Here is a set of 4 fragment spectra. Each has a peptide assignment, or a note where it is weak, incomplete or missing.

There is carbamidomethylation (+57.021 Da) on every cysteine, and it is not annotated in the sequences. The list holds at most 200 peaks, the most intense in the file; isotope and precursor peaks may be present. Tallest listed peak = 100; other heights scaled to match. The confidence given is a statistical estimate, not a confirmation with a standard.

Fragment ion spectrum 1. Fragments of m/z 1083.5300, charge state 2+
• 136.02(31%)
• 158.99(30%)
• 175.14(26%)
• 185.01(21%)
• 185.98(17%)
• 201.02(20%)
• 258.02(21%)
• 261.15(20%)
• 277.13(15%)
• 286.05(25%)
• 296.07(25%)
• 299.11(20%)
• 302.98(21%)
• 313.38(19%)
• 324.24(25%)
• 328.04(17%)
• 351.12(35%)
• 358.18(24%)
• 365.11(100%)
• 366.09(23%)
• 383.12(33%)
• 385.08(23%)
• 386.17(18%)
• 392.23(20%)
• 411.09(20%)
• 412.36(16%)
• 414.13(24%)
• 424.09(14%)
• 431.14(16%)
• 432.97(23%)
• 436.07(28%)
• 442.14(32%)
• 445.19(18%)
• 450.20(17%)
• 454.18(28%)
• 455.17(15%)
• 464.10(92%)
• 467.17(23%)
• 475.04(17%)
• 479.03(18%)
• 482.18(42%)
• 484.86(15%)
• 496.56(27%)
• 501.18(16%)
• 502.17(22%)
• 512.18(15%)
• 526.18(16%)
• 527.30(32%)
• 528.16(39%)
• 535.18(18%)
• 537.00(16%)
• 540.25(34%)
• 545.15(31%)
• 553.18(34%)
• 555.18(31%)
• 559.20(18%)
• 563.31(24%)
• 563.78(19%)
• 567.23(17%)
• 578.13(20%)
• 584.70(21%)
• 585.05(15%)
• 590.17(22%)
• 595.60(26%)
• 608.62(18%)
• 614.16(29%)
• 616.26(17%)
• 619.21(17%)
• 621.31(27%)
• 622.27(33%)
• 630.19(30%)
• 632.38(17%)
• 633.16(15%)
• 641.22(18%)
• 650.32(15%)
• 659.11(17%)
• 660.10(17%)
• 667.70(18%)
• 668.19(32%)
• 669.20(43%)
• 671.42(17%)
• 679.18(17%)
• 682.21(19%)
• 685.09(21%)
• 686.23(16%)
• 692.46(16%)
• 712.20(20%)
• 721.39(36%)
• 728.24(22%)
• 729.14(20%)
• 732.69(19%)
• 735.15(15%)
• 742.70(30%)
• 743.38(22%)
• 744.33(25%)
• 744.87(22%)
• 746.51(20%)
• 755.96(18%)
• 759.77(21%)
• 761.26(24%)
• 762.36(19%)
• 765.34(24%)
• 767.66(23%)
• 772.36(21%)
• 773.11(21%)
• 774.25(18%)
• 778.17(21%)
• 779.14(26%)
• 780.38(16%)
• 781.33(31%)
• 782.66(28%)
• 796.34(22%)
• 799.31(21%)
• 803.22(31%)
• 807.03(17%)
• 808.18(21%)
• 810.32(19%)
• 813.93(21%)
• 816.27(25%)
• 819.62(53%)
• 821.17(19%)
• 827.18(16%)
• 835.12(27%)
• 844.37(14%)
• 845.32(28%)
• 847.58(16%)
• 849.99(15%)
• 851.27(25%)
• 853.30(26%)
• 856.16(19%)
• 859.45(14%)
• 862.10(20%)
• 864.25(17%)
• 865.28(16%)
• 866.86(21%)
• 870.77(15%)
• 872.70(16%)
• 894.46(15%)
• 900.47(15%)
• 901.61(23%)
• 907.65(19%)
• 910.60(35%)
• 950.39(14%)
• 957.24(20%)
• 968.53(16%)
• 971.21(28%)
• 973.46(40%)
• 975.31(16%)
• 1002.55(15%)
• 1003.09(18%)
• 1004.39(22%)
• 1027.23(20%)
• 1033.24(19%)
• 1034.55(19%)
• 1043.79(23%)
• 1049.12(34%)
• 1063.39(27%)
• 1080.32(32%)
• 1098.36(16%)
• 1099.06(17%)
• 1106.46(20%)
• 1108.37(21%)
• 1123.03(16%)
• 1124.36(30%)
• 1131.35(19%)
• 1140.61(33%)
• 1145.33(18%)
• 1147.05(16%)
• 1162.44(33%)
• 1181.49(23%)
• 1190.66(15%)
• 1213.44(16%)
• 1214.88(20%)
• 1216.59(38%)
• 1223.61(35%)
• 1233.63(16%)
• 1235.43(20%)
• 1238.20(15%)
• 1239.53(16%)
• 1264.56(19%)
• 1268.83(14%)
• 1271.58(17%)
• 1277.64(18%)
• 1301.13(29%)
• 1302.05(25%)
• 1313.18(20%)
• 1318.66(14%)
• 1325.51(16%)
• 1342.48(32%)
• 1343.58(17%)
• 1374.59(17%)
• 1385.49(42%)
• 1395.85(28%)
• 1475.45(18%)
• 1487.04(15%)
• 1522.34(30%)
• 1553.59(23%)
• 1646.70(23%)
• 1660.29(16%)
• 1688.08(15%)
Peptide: unidentified

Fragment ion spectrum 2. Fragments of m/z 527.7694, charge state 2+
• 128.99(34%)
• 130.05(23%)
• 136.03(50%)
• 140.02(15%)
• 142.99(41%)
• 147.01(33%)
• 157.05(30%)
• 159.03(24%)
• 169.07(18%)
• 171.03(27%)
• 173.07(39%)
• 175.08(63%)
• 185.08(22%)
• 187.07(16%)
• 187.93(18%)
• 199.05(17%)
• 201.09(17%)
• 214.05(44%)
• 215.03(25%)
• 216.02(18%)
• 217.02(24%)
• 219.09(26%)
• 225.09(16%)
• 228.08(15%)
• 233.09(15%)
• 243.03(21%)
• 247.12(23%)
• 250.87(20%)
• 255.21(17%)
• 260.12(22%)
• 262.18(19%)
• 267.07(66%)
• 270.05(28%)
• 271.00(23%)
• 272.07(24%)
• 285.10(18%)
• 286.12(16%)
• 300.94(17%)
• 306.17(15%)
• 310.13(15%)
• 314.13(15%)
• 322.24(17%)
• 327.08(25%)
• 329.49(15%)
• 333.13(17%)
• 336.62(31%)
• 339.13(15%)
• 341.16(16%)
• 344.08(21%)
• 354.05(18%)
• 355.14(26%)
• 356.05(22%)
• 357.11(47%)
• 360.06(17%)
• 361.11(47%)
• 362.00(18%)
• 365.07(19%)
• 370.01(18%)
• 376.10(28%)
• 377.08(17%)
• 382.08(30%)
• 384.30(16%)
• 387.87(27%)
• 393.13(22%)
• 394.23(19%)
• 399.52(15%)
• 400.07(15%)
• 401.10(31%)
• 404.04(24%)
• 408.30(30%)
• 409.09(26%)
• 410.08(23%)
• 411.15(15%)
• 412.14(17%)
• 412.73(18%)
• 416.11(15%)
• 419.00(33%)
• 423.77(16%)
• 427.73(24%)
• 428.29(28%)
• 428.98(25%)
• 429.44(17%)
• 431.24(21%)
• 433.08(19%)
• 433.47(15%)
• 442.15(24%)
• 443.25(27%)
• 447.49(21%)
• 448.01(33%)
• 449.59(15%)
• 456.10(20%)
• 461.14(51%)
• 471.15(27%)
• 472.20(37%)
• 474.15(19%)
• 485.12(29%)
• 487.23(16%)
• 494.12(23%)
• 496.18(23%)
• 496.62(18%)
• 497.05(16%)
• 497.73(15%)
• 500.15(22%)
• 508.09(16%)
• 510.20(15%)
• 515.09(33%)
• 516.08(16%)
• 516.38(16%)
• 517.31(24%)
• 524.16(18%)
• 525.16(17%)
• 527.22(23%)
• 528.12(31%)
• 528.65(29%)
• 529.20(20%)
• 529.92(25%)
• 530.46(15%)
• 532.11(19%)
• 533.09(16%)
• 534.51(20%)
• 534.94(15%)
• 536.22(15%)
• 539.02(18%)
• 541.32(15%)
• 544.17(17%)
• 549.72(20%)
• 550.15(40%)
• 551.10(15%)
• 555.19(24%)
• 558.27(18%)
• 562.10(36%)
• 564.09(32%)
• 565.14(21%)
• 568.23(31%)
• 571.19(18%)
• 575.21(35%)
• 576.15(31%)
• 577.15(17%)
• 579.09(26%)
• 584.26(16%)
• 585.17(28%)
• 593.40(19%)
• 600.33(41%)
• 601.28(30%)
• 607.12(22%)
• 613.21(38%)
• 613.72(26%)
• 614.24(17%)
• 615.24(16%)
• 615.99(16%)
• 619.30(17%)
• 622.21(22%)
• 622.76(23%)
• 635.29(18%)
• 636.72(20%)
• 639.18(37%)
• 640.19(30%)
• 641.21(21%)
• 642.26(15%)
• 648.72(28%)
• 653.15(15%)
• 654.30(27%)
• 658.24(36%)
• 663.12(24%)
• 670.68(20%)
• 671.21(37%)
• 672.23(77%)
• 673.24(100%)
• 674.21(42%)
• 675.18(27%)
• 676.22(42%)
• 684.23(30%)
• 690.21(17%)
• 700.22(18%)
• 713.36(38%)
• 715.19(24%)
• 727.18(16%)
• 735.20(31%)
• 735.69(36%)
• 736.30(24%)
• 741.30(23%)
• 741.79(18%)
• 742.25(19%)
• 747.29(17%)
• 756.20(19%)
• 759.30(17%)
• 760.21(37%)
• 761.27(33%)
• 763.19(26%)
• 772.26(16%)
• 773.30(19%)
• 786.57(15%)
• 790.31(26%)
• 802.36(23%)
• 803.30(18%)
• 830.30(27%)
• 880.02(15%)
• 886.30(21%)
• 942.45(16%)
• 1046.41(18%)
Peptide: FFSPSINSR
Confidence in the match: weak, 60%
Peak identities: 175.08 = y1; 262.18 = y2; 376.10 = y3; 673.24 = y6; 760.21 = y7; 382.08 = b3; 267.07 = a2; 354.05 = a3; 674.21 = y6 13C

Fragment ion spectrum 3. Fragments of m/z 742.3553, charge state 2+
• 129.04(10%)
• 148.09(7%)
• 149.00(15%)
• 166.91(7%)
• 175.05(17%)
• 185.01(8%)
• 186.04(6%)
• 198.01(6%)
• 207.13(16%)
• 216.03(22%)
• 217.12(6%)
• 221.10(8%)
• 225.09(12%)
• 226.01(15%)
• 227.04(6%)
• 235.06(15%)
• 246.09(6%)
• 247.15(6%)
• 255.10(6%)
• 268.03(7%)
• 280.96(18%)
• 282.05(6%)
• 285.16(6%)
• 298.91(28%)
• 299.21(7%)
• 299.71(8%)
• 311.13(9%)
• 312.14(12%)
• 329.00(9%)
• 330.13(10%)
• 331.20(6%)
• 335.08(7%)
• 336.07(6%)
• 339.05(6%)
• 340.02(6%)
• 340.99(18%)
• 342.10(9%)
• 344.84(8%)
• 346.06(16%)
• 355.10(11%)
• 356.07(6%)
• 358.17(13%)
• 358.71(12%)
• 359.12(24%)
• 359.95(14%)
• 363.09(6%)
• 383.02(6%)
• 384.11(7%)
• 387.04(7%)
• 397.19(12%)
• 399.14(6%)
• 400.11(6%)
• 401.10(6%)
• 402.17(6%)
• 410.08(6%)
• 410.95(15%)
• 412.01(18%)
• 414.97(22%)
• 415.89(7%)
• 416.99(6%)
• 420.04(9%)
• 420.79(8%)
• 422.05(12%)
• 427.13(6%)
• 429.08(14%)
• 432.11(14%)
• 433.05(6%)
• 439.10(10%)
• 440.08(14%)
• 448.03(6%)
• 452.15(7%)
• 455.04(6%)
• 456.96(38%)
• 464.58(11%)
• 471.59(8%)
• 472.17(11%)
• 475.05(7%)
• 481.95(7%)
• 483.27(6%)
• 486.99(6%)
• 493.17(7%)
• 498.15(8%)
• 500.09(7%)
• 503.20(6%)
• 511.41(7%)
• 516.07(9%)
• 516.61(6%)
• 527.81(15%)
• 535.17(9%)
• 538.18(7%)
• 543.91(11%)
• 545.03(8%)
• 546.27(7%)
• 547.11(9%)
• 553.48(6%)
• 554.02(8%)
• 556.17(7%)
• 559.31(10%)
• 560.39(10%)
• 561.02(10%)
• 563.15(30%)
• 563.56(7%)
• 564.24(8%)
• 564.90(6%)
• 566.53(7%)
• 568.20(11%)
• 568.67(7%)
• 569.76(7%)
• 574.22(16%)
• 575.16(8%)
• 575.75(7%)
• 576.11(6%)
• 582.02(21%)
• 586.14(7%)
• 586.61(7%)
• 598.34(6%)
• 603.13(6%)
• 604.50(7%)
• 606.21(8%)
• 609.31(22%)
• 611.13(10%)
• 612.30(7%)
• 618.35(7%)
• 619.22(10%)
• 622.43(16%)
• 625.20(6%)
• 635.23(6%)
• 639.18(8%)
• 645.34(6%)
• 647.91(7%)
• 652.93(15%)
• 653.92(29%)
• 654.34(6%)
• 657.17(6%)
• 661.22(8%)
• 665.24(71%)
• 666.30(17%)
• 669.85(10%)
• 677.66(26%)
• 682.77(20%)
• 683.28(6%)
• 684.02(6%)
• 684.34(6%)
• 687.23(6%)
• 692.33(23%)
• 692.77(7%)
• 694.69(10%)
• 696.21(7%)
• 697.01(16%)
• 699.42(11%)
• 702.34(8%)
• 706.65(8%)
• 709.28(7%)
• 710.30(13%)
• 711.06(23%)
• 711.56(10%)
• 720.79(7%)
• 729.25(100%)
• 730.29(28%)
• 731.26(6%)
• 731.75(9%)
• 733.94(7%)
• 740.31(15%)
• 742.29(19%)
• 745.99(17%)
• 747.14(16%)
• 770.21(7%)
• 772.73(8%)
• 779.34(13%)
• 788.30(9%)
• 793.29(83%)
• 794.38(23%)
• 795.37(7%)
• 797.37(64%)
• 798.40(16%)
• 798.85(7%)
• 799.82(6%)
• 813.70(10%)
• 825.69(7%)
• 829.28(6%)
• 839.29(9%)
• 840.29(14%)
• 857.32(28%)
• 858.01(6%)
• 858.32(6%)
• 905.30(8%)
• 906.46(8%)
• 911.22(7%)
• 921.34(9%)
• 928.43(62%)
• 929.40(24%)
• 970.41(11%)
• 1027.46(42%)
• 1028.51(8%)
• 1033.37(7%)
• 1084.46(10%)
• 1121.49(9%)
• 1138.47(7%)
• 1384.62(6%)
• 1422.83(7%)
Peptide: no peptide assigned

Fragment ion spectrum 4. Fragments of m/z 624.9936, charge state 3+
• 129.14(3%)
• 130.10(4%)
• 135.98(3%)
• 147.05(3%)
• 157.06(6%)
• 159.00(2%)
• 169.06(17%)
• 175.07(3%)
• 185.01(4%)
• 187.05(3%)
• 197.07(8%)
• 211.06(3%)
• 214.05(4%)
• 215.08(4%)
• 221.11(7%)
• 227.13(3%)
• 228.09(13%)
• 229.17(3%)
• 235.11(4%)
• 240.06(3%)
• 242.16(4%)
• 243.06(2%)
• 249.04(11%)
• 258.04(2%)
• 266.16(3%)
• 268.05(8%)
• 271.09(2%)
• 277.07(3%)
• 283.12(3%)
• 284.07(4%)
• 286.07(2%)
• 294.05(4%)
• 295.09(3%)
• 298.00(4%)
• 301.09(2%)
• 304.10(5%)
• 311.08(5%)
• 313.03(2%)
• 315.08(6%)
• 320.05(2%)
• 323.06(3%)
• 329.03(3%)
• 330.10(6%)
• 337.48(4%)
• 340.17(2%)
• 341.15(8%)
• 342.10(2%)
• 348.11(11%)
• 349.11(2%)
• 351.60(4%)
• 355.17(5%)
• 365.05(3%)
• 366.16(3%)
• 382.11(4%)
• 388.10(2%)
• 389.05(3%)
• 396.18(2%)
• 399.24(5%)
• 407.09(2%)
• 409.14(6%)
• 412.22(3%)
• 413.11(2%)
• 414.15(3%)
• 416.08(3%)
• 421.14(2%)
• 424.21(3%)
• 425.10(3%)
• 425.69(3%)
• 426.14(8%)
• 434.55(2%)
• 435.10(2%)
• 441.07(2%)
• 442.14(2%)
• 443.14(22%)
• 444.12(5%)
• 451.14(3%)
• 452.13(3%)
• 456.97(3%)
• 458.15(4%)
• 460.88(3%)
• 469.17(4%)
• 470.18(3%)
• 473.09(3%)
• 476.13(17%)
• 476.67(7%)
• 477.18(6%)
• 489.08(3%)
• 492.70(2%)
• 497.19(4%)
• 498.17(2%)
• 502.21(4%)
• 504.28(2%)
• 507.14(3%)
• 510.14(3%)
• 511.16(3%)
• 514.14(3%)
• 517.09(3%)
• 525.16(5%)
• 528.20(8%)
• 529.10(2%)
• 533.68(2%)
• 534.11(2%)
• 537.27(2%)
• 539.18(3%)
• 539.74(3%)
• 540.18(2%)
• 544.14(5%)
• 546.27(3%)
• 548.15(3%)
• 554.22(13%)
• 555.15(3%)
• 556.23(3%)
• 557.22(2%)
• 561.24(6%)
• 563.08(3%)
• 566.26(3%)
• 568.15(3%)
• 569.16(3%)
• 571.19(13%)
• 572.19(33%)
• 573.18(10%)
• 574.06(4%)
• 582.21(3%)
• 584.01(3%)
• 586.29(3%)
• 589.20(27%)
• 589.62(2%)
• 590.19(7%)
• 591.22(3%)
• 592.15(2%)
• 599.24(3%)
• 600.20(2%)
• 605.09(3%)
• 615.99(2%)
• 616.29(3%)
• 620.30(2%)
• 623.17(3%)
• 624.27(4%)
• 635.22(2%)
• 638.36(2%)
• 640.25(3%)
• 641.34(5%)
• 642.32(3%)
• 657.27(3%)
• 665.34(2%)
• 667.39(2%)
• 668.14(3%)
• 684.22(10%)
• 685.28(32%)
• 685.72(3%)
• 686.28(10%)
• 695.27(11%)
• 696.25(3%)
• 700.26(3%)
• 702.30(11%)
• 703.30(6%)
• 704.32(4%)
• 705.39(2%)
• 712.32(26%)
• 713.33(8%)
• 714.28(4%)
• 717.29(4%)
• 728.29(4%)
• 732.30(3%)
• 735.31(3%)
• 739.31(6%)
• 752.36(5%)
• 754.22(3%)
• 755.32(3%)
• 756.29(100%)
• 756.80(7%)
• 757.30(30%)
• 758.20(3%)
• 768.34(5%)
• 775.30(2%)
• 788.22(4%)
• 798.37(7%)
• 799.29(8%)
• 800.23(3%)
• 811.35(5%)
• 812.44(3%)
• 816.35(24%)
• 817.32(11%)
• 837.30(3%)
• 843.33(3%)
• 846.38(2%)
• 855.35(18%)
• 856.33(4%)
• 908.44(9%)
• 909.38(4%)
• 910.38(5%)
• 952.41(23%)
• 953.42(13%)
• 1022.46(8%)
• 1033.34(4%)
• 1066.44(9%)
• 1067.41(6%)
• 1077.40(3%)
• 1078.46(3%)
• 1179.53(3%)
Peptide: unidentified

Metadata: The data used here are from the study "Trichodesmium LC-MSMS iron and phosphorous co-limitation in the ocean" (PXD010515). Sample species: Trichodesmium erythraeum IMS101. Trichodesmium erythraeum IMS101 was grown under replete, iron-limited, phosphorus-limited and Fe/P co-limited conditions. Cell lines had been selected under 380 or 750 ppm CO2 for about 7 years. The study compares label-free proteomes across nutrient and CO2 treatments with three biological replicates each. Sample conditions: strain: IMS101. The protease here was trypsin. Instrument of acquisition: Orbitrap Fusion. The fragment scans are low resolution (about ±0.5 m/z).